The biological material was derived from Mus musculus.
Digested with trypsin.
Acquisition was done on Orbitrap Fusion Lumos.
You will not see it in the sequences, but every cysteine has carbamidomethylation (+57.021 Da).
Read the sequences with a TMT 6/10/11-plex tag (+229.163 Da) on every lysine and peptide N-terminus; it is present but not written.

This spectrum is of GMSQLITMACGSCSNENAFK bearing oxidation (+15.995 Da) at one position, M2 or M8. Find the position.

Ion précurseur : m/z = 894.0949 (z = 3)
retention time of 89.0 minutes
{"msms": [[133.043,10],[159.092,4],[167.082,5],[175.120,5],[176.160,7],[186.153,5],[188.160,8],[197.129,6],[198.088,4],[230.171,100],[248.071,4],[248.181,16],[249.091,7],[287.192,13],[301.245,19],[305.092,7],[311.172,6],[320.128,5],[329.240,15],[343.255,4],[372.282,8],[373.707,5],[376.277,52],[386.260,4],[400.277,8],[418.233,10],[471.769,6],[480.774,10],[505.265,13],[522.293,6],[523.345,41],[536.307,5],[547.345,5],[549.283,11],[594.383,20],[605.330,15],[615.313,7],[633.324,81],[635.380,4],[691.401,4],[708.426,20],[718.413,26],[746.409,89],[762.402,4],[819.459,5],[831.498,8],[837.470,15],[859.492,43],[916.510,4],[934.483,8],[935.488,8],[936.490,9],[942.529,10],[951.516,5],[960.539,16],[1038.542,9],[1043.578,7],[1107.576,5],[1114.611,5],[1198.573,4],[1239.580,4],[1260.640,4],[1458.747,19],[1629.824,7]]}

The site of modification is M8; the peptide is GMSQLITM(+15.99)ACGSCSNENAFK. M8 accounts for b4 at 633.324, b5 at 746.409 and b6 at 859.492, which M2 cannot do.

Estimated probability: 99%
Explained peaks: 376.277: y1, 523.345: y2, 594.383: y3, 708.426: y4, 837.470: y5, 951.516: y6, 1038.542: y7, 1198.573: y8, 287.192: b1, 418.233: b2, 505.265: b3, 633.324: b4, 746.409: b5, 859.492: b6, 960.539: b7, 1107.576: b8, 691.401: y4-NH3, 819.459: y5-H2O, 934.483: y6-NH3, 615.313: b4-H2O, 942.529: b7-H2O, 1043.578: b8-CH4SO, 1114.611: b9-CH4SO, 605.330: a4, 718.413: a5, 831.498: a6, 248.071: int SC, 249.091: int TM(+15.99), 305.092: int CGS, 320.128: int TM(+15.99)A, 133.043: immonium C(cam), 230.171: whole tag, 935.488: y6-NH3 M+1, 936.490: y6-NH3 M+2